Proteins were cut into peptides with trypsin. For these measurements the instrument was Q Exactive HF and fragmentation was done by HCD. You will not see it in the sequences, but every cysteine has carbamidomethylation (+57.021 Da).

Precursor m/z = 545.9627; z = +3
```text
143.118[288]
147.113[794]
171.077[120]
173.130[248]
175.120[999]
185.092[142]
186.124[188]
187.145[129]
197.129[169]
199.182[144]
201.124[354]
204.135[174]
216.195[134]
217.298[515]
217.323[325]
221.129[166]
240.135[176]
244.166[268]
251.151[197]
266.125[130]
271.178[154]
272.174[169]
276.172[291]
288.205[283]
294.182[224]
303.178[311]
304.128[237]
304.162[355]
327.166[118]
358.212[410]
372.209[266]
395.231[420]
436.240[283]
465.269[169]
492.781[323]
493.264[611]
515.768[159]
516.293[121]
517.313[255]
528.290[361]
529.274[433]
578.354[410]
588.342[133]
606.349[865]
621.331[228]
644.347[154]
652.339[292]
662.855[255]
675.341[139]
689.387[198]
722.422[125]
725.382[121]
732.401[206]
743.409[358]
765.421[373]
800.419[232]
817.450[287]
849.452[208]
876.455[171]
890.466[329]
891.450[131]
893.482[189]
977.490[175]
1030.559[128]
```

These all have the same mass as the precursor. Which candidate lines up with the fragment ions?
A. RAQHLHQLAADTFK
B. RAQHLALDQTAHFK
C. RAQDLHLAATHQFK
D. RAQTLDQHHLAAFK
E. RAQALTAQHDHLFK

It's A: RAQHLHQLAADTFK.

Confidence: firm, 99%
Peak identities:
* 147.11 = y_1
* 276.17 = y_2-H2O
* 294.18 = y_2
* 372.21 = b_6++
* 395.23 = y_3
* 436.24 = b_7++
* 465.27 = a_4
* 492.78 = b_8++
* 493.26 = b_4
* 515.77 = y_9++
* 528.29 = b_9++
* 578.35 = a_5
* 588.34 = b_5-H2O
* 606.35 = b_5
* 621.33 = b_11++
* 652.34 = y_6
* 662.86 = b_12-H2O++
* 743.41 = b_6
* 765.42 = y_7
* 876.46 = y_8-NH3
* 893.48 = y_8